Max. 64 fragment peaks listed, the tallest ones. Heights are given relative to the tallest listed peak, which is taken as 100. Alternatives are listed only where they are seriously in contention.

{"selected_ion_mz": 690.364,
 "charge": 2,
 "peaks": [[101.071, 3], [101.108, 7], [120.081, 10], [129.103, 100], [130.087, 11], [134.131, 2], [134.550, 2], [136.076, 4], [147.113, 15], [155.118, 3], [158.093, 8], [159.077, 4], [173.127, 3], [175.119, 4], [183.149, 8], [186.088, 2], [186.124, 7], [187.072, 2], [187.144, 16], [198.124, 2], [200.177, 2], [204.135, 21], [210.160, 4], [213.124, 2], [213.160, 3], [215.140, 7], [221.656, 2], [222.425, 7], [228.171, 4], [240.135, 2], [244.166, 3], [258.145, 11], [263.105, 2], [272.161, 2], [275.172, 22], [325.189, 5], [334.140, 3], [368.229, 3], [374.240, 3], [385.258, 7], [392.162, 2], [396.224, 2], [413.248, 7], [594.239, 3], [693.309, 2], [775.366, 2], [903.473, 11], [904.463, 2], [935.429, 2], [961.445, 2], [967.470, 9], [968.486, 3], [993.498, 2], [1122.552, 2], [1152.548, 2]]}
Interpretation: KVNAPFM[Oxidation]MAVAGK, 50% / KVNAPFMM[Oxidation]AVAGK, 45%
From protein: Elongation factor 1-alpha (SMACR_03426, A0A8S8ZCE2); Protein's organism: Sordaria macrospora
Peak assignments (best match): y1-H2O 129.103 | y3 275.172 | y2 204.135 | y1 147.113 | y3-NH3 258.145 | y1-NH3 130.087 | y9-CH4SO 903.473 | immonium F 120.081 | y9 967.470 | y2-H2O 186.124 | b4 413.248 | a4 385.258 | a1 101.108 | b3-NH3 325.189 | b2 228.171 | b2-H2O 210.160 | int PFM[Oxidation]MA 594.239 | y4 374.240 | int PFM[Oxidation]MAV 693.309 | int PFM[Oxidation] 392.162 | b4-NH3 396.224 | a2 200.177 | y11 1152.548

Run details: The sample is from Sordaria macrospora. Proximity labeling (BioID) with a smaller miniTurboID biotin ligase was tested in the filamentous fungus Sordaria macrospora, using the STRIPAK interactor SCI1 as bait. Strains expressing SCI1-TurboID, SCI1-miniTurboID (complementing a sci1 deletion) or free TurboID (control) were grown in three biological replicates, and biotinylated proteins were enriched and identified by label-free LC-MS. Experimental condition: material: mycelium, biotin affinity-enriched proteins; medium: Biomalt maize medium. The protease here was trypsin. Recorded on Q Exactive HF. Fragments with a clear isotope pattern were recalculated as singly charged ions.